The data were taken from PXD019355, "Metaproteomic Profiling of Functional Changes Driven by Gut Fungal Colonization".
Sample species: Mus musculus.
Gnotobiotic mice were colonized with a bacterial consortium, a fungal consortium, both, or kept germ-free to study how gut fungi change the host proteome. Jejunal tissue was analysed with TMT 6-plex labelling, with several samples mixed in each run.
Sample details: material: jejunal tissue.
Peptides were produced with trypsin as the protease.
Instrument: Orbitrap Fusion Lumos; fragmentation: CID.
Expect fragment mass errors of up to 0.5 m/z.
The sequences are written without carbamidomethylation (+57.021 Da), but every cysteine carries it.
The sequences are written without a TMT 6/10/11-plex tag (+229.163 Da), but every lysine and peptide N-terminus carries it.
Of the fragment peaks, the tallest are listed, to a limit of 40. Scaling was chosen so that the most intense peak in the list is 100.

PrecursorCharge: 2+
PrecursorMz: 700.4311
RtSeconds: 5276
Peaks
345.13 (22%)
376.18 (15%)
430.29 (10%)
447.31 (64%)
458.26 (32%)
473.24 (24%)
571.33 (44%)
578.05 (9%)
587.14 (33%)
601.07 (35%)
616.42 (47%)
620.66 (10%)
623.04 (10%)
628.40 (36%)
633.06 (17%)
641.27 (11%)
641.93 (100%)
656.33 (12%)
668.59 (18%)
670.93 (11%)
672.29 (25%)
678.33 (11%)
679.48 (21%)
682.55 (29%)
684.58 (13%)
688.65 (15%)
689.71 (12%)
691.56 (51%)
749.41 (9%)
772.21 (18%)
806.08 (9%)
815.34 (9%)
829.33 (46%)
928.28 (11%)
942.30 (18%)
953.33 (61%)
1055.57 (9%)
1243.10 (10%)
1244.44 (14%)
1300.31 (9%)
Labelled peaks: 447.31 y2+, 953.33 b7+, 691.56 p-H2O++, 829.33 y6+, 571.33 b3+, 628.40 b4+, 458.26 b2+, 345.13 b1+, 942.30 y7+, 772.21 y5+, 376.18 y1+, 430.29 a2+ or y2-NH3+, 1055.57 y8+
Possible sequences:
1. DIIGPLDAK (confidence 99%)
Precursor error: -0.8 ppm
Bond coverage: 6 of 8
Observed mass: 1398.848 Da
Specificity: one end was not made by the enzyme
Stretches of unproven order: P5-D7